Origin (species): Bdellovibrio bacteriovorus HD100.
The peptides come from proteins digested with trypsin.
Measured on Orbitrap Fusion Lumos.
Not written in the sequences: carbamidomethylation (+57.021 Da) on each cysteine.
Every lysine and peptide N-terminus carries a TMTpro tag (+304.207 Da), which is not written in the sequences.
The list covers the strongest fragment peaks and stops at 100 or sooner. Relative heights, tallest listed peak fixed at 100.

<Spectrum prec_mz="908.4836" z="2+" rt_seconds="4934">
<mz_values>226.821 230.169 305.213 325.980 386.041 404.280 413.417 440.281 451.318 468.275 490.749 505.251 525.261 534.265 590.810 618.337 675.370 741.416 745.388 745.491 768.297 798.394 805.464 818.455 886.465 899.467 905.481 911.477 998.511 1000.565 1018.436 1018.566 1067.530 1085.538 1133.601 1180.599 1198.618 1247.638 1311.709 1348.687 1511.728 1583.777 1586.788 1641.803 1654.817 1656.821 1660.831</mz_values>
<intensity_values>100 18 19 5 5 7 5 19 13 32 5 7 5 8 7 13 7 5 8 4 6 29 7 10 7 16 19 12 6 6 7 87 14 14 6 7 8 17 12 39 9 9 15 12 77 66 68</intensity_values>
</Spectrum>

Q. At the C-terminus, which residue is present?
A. It is arginine (R).

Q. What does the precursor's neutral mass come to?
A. It comes to 1814.953 Da, via (m/z − 1.00728) × 2.

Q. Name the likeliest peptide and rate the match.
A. YTNDLSSILMQAR (prob. 99%)

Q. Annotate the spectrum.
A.
y4: 505.25
y5: 618.34
y7: 818.46
y8: 905.48
y9: 1018.57
y10: 1133.60
y11: 1247.64
y12: 1348.69
b1: 468.28
b4: 798.39
b5: 911.48
b6: 998.51
b7: 1085.54
b8: 1198.62
b9: 1311.71
y9-H2O: 1000.57
b7-H2O: 1067.53
b8-H2O: 1180.60
a1: 440.28
precursor-H2O++: 899.47
whole tag: 305.21